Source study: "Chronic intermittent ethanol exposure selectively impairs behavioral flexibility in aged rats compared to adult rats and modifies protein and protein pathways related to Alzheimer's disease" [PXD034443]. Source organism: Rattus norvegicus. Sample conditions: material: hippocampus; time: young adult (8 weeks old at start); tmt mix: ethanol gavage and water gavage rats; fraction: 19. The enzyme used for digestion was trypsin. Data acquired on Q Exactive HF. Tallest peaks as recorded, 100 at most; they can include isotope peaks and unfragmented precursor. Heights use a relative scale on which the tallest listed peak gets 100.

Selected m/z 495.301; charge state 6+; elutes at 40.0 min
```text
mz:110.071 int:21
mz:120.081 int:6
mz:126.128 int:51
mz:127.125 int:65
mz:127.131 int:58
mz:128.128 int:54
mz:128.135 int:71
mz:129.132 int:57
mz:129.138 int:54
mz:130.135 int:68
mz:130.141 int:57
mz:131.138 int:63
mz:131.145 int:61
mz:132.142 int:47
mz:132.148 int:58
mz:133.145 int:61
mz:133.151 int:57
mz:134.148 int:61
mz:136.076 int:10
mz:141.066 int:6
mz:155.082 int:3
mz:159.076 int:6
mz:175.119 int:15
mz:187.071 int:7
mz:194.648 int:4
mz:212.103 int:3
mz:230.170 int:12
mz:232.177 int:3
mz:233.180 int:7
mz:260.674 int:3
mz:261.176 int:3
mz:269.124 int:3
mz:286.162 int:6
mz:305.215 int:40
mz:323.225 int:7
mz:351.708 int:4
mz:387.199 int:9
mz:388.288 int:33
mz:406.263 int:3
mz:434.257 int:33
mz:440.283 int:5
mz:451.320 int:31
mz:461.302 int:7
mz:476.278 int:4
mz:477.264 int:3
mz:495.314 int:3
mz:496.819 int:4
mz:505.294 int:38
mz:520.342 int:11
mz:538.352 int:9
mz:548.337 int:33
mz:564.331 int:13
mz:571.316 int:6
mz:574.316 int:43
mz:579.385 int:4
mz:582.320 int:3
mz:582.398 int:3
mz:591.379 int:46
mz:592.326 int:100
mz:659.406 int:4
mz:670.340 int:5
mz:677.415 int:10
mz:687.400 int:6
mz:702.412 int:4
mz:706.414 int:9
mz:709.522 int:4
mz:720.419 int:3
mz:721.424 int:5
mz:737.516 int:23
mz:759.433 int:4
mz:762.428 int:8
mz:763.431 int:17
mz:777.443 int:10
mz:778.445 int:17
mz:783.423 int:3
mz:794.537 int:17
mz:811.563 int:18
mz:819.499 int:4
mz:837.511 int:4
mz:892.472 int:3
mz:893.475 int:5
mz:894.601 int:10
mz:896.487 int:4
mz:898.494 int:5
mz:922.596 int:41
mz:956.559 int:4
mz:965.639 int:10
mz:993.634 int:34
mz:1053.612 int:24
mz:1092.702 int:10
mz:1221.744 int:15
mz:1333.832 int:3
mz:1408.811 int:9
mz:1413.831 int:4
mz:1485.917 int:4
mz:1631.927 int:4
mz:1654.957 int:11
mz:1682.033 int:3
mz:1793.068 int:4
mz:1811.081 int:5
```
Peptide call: (+304.21)-K(+304.21)GQAVELM(+15.99)K(+304.21)PHK(+304.21)PDR - 99%
Mods: a TMTpro tag on the N-terminus, a TMTpro tag on K1, oxidation on M8, a TMTpro tag on K9 and a TMTpro tag on K12
Monoisotopic mass: 2965.7642 Da
Bonds covered: 12 of 14
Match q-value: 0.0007
Organism: Rattus norvegicus
Observed mass: 2965.762 Da
Order not shown by the fragments: L7-M8, P13-D14
Fragment assignments: 128.14: reporter ion, 130.14: reporter ion, 127.13: reporter ion, 131.14: reporter ion, 133.15: reporter ion, 134.15: reporter ion, 131.15: reporter ion, 132.15: reporter ion, 127.13: reporter ion, 129.13: reporter ion, 133.15: reporter ion, 130.14: reporter ion, 128.13: reporter ion, 129.14: reporter ion, 126.13: reporter ion, 132.14: reporter ion, 922.60: b(3), 305.22: tag ion, 993.63: b(4), 1053.61: y(6), 737.52: b(1), 110.07: immonium H, 794.54: b(2), 1221.74: b(6), 175.12: y(1), 965.64: a(4), 894.60: a(3), 1092.70: b(5), 387.20: y(3), 1811.08: y(10)-CH4SO, 659.41: b(7)-NH3++, 956.56: y(5), 819.50: y(4), 1485.92: y(7), 709.52: a(1), 1682.03: y(9)-CH4SO